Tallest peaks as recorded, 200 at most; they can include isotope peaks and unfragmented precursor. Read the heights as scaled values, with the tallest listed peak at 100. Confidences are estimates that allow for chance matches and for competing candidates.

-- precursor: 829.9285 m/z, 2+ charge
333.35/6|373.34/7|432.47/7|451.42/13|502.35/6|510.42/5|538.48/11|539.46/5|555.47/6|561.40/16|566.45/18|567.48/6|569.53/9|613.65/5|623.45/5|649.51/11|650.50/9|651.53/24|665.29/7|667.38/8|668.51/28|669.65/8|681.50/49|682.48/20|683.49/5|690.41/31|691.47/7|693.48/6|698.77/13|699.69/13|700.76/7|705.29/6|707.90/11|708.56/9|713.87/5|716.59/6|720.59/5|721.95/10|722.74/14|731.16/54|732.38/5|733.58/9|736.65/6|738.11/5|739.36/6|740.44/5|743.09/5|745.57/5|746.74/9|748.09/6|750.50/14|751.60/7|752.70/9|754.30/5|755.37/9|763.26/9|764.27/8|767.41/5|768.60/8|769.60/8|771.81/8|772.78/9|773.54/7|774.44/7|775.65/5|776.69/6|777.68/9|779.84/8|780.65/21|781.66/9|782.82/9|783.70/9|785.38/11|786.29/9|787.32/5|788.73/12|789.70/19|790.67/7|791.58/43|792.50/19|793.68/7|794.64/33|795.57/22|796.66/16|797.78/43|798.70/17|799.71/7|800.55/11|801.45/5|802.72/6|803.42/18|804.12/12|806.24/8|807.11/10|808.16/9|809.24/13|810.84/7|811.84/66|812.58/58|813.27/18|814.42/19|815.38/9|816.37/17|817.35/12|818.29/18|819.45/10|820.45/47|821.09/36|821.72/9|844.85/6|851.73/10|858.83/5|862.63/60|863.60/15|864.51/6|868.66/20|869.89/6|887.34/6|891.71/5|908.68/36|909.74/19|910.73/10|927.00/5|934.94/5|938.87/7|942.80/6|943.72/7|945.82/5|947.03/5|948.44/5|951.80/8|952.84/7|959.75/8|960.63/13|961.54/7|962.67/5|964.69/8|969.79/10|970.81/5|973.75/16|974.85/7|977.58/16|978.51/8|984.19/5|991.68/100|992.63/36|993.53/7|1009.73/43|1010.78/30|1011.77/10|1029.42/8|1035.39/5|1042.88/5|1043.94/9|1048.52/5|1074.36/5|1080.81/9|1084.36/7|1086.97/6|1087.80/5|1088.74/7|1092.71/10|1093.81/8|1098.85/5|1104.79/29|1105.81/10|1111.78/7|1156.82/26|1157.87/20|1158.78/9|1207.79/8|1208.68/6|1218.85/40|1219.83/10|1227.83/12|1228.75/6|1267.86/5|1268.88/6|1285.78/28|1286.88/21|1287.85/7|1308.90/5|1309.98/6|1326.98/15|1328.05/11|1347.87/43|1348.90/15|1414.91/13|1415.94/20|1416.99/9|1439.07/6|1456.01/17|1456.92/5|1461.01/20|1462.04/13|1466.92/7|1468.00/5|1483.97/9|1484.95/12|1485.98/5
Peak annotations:
y3 +EGK: 333.35
y4 +V: 432.47
y5 +E: 561.40
y6 +E: 690.41
y7 +T: 791.58
y8 +A: 862.63
y9 +E: 991.68
y10 +L: 1104.79
y11 +N: 1218.85
y12 +E: 1347.87
y13 +I: 1461.01
y13++: 731.16
b5: 555.47
b6 +L: 668.51
b7 +E: 797.78
b8 +A: 868.66
b9 +T: 969.79
b10 +E: 1098.85
b11 +E: 1227.83
b13 +VE: 1456.01
b5-NH3: 538.48
b6-NH3: 651.53
b12-H2O: 1308.90
b7-NH3 or y14++: 780.65
prec-H2O++: 820.45
b5-NH3 M+1: 539.46
b6 M+1: 669.65
y6 M+1: 691.47
y7 M+1: 792.50
b7 M+1: 798.70
y8 M+1: 863.60
b9 M+1: 970.81
y9 M+1: 992.63
y10 M+1: 1105.81
y11 M+1: 1219.83
b11 M+1: 1228.75
y12 M+1: 1348.90
b13 M+1: 1456.92
y13 M+1: 1462.04
Proposed sequence: VVIENLEATEEVEGK
ID confidence: near certain, 99%
Mods: none
Monoisotopic mass: 1657.8410 Da
Explained intensity: 33%
Cleavages seen: 12 of 14
Protein match: glutamine--tRNA ligase (SELMODRAFT_108529, D8S3R7)
Location: 572-586
Taxon: Selaginella moellendorffii
Residues the ladder does not order: G14-K15

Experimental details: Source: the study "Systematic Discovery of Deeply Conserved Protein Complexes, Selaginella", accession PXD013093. Species sampled: Selaginella moellendorffii. Experimental condition: run type: fraction series; material: green tissue; extract: native protein extract, size exclusion chromatography; fraction: SEC fraction 20. Digestion of the proteins employed trypsin. Tandem mass spectra were obtained on Orbitrap Fusion Lumos. Fragment tolerance: 0.5 m/z.